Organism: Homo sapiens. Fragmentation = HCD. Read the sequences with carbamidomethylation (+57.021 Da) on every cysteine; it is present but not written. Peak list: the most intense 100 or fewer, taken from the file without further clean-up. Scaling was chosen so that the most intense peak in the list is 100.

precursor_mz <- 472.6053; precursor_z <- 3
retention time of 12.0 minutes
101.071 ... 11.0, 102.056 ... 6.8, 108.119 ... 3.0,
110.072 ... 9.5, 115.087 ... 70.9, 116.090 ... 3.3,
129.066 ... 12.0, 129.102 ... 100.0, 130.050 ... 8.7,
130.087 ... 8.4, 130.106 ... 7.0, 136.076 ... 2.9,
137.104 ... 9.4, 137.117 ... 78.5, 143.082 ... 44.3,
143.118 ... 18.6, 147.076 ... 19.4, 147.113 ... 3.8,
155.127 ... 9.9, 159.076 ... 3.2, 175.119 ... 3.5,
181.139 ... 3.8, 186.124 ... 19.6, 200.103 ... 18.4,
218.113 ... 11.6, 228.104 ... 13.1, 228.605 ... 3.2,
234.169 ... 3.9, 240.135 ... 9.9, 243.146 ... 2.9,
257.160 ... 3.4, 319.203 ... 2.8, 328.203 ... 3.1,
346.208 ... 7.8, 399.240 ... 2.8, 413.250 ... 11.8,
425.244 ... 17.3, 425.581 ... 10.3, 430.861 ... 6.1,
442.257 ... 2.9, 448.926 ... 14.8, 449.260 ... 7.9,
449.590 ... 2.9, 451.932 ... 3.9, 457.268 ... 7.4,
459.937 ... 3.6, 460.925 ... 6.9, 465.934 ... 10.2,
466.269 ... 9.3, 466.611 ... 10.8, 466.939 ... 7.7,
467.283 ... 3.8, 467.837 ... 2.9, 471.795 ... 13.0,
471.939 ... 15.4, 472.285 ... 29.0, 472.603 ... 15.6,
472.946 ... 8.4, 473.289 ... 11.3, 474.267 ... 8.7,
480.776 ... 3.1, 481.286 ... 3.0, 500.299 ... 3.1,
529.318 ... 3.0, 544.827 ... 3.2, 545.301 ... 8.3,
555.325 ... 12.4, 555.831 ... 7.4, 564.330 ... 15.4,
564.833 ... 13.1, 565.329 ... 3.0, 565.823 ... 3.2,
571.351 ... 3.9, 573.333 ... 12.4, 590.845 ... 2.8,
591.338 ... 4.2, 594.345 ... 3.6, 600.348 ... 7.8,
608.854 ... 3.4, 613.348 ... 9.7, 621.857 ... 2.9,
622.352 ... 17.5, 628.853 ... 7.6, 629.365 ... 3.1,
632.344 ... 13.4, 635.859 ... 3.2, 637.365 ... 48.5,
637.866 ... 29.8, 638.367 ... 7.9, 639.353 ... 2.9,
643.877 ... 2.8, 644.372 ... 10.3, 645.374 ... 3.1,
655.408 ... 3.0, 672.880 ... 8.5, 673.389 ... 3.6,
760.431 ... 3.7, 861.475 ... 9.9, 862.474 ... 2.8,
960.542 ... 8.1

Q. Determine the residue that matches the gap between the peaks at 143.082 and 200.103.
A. The peaks are 57.021 apart, matching glycine (G) with residue mass 57.021.

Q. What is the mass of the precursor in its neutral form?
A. 1414.794 Da, from (m/z − 1.00728) × 3.

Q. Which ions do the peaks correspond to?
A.
147.076,y(1) +Q
218.113,y(2) +A
346.208,y(3) +K
474.267,y(4) +Q
545.301,y(5) +A
632.344,y(6) +S
760.431,y(7) +K
861.475,y(8) +T
960.542,y(9) +V
480.776,y(9) 2+
544.827,y(10) 2+ +K
573.333,y(11) 2+ +G
608.854,y(12) 2+ +A
637.365,y(13) 2+ +G
425.244,y(13) 3+
672.880,y(14) 2+ +A
448.926,y(14) 3+
143.082,b(2) +AA
200.103,b(3) +G
555.325,b(7)
129.066,y(1)-H2O
130.050,y(1)-NH3
564.330,y(11)-H2O 2+
600.348,y(12)-NH3 2+
628.853,y(13)-NH3 2+
639.353,b(8)-NH3
590.845,b(13)-H2O 2+
591.338,b(13)-NH3 2+
115.087,a(2)
472.603,prec 3+
257.160,int AGK
101.071,imm. Q
116.090,a(2) isotope
425.581,y(13) 3+ isotope
449.260,y(14) 3+ isotope
564.833,y(11)-H2O 2+ isotope
637.866,y(13) 2+ isotope
638.367,y(13) 2+ 2nd isotope
862.474,y(8) isotope

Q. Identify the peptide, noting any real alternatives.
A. AAGAGKVTKSAQKAQ
Chance of being right: 0.99
Could also be: none